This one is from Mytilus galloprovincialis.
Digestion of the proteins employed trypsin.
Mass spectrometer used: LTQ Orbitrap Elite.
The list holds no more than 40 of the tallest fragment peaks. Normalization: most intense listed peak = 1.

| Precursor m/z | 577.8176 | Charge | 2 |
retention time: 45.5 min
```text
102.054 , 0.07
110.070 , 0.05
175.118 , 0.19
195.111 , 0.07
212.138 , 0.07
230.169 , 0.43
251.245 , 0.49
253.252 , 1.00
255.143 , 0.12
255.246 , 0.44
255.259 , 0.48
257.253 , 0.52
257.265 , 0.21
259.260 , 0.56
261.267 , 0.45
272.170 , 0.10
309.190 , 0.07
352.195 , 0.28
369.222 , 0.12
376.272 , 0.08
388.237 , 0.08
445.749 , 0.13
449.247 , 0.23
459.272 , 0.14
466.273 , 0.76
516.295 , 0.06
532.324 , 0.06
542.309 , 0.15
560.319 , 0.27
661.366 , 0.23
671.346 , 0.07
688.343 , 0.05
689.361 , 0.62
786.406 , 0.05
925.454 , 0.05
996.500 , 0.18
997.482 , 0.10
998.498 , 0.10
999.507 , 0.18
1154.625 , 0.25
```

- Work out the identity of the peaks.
  y1	175.118
y2	272.170
y3	369.222
y4	466.273
b2	388.237
b3	459.272
b4	560.319
b5	689.361
b6	786.406
y2-NH3	255.143
y3-NH3	352.195
y4-NH3	449.247
b4-H2O	542.309
b5-H2O	671.346
a4	532.324
a5	661.366
precursor	1154.625
immonium E	102.054
cleaved tag	230.169

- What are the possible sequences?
  (tmt)-GTATEPPPR, probability 99%

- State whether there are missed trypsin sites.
  No.

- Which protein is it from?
  Dynein intermediate chain 1, axonemal (MGAL_10B006669, A0A8B6GJK9), residues 209 to 217.

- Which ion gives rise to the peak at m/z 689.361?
  The ion observed at m/z 689.361 is b5. It represents the first 5 residues (GTATE), charge 1+.